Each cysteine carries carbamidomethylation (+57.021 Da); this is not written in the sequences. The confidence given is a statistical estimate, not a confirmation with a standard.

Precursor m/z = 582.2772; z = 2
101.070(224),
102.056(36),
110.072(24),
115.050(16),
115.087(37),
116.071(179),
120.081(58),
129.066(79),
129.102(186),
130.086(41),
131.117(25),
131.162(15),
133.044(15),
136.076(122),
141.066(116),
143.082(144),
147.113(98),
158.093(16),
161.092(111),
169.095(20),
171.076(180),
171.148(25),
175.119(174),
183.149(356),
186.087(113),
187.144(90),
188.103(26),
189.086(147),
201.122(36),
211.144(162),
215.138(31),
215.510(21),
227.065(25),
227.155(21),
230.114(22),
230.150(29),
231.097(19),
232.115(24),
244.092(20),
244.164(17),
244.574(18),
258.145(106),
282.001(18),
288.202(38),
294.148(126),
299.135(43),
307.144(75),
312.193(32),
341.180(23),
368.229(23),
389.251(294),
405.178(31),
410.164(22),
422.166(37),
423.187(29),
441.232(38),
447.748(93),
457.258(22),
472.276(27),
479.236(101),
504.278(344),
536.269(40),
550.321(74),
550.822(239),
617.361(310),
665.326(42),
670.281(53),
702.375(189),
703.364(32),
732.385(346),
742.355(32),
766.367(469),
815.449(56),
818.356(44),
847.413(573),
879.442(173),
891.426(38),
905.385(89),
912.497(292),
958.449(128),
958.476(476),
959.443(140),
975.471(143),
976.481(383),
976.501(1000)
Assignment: STQDDLDTLR
Certainty: good, 90%
Molecular formula: C46H78N14O21
Calculated mass: 1162.5466 Da
Precursor error: -5.8 ppm
Explained intensity: 32%
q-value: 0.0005
Neutral mass: 1162.540 Da
Fragment matches: {"175.119": "y1+", "288.202": "y2+", "389.251": "y3+", "504.278": "y4+", "617.361": "y5+", "732.385": "y6+", "847.413": "y7+", "975.471": "y8+", "189.086": "b2+", "158.093": "y1-NH3+", "958.449": "y8-NH3+", "479.236": "y8-H2O++", "171.076": "b2-H2O+", "299.135": "b3-H2O+", "161.092": "a2+", "101.070": "Imm-Q"}
Another precursor seems to contribute: GGAPLTEIEM[+15.9949]K [z=2] - b2+ 115.050, y1+ 147.113, b3+ 186.087, y2+ 294.148, y3+ 423.187, y6+ 766.367, y7+ 879.442, y8+ 976.501

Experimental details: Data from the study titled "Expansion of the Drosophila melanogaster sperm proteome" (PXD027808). Origin (species): Drosophila melanogaster. Sample details: strain: w1118; material: sperm from seminal vesicles; time: 7 days old; medium: cornmeal medium. The proteins were cleaved with trypsin. Run on Q Exactive.